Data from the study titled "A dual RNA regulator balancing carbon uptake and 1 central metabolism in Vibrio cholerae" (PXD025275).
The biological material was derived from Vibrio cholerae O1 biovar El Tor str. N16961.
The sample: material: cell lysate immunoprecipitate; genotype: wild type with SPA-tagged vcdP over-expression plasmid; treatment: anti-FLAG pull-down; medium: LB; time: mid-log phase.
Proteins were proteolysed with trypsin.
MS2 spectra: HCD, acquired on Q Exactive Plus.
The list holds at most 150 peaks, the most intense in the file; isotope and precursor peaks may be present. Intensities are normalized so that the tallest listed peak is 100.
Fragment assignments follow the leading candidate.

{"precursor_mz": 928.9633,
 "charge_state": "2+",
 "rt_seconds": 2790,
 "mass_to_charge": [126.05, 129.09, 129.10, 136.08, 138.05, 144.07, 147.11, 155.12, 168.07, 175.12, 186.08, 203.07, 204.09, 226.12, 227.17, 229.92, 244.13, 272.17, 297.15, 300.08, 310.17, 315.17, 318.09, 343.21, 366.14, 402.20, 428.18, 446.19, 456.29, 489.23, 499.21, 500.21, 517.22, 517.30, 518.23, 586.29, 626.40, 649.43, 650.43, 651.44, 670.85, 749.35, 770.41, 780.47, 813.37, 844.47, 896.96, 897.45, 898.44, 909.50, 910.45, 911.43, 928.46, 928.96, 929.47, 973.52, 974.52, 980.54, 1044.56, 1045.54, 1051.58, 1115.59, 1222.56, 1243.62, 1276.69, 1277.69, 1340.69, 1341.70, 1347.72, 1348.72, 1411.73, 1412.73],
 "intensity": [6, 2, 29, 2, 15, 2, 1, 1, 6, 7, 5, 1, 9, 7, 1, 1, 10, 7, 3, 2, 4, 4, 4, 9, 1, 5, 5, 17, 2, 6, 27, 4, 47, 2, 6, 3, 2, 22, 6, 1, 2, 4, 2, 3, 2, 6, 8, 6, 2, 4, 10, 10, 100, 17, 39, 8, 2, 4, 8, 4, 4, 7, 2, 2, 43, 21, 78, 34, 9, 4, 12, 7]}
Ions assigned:
- y1, 175.12
- y2, 272.17
- y3, 343.21
- y4, 456.29
- y6, 626.40
- y8, 844.47
- y9, 973.52
- y10, 1044.56
- y11, 1115.59
- y13, 1340.69
- y13++, 670.85
- y14, 1411.73
- y15++, 770.41
- b2, 203.07
- b3, 318.09
- b4, 446.19
- b5, 517.22
- b8, 813.37
- y8-CH4SO, 780.47
- y10-CH4SO, 980.54
- y11-CH4SO, 1051.58
- y13-CH4SO, 1276.69
- b3-H2O, 300.08
- b4-H2O, 428.18
- b5-H2O, 499.21
- b15-NH3++, 749.35
- a5, 489.23
- precursor-CH4SO++, 896.96
- precursor++, 928.96
- int PQ, 226.12
- int LI, 227.17
- int DK, 244.13
- int APQ, 297.15
- int DKA, 315.17
- int SDKA, 402.20
- b5 M+1, 518.23
- precursor-CH4SO++ M+1, 897.45
- y9 M+1, 974.52
- y13-CH4SO M+1, 1277.69
- y13 M+1, 1341.70
- y14 M+1, 1412.73
Best hit: DSDKAPQAAEAM[+15.9949]GLIAPR
Conf.: secure, 99%
Modified residues: oxidation on M12 | Elemental formula: C77H129N23O28S | Intensity explained: 59% | Bond coverage: 13 of 17 | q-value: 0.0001 | Order taken from the database: D1-S2, P6-Q7, A11-M12, G13-L14